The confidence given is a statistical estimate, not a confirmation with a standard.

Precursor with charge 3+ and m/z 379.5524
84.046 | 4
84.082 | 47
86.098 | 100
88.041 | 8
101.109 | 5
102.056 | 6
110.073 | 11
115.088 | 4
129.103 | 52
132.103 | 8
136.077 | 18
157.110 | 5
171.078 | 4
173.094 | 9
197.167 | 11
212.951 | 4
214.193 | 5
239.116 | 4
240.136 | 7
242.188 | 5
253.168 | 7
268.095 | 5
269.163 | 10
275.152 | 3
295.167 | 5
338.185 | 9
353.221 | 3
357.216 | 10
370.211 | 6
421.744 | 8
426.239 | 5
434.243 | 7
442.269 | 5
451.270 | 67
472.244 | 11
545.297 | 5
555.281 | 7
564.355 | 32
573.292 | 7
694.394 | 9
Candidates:
  KIDDTIRYL | 0.99
Modifications: none
Molecular formula: C51H85N13O16
Calculated monoisotopic mass: 1135.6237 Da
Mass error: +10.2 ppm
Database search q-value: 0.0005
From protein: WD repeat-containing protein 82 (WDR82, Q6UXN9)
Protein positions: 84-92
Order not fixed by the main ion series: K1-I2
Annotation: 86.10 (L/I immonium), 451.27 (y3), 84.08 (K-NH3 immonium), 564.36 (y4), 136.08 (Y immonium), 472.24 (b4), 357.22 (b3), 132.10 (y1), 88.04 (D immonium), 421.74 (b7++), 434.24 (y3-NH3), 573.29 (b5), 555.28 (b5-H2O), 242.19 (b2), 214.19 (a2), 545.30 (a5), 101.11 (a1), 295.17 (y2)

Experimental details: This one is from Homo sapiens. Sample conditions: strain: HAP1; material: cultured cells; extract: HLA class I immunopeptides (W6/32 immunoprecipitation). Protease digestion: not performed. Measured on Q Exactive HF (HCD).